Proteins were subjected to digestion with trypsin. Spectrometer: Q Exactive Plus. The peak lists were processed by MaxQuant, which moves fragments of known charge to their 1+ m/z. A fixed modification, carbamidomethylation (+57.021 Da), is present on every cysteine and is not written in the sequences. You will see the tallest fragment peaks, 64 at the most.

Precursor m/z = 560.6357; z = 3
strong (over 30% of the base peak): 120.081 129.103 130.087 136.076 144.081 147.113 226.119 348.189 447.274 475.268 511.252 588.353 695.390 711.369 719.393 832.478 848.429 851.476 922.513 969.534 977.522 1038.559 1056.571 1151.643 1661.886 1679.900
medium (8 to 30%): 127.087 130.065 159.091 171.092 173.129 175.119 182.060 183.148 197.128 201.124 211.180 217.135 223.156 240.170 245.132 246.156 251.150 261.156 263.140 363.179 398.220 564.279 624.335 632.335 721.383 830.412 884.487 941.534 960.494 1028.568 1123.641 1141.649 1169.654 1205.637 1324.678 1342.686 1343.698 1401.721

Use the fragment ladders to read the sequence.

Precursor: m/z 560.6357; charge: 3+; neutral mass: 1678.885 Da.

The y ions, taken from the C-terminus, build up from water plus a proton (19.018):
y1 147.113: +128.095 = K
y2 261.156: +114.043 = N
y3 348.189: +87.033 = S
y4 511.252: +163.063 = Y
y5 624.335: +113.083 = L/I
y6 711.369: +87.034 = S
y7 848.429: +137.060 = H
y ion 1205.637: +357.208 = a stretch that the mass alone does not identify
y ion 1342.686: +137.049 = H
Last y ion to MH+: 337.21 = a stretch that the mass alone does not identify

Beginning at a proton (1.007), read the b ions from the N-terminus:
b ion 475.268: +474.261 = a stretch that the mass alone does not identify
b ion 588.353: +113.085 = L/I
b ion 719.393: +131.040 = M
b ion 832.478: +113.085 = L/I
b ion 969.534: +137.056 = H
b ion 1056.571: +87.037 = S
b ion 1169.654: +113.083 = L/I

Partial sequence: [gap 337.21]HLMLHSLYSNK. L = Leu or Ile.

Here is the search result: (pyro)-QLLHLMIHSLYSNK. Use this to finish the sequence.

Gap 337.21 -> (pyro)-QLL (337.200)
Total: 1678.886 Da calculated, 1678.885 Da from the precursor.

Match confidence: very high
Peak labels: y1-H2O 129.103, y1-NH3 130.087, imm(Y) 136.076, y1 147.113, internal-SL-CO 173.129, a2 197.128, internal-SL 201.124, internal-LH-CO 223.156, internal-LM 245.132, internal-LH 251.150, y2 261.156, y3 348.189, a4 447.274, b4 475.268, y4 511.252, b5 588.353, y5 624.335, y6 711.369, b6 719.393, y7-H2O 830.412, b7 832.478, y7 848.429, b8 969.534, a9 1028.568, b9-H2O 1038.559, b9 1056.571, b10-H2O 1151.643, b10 1169.654, y10 1205.637, y11-H2O 1324.678, y11 1342.686, y11 iso1 1343.698, parent 1679.900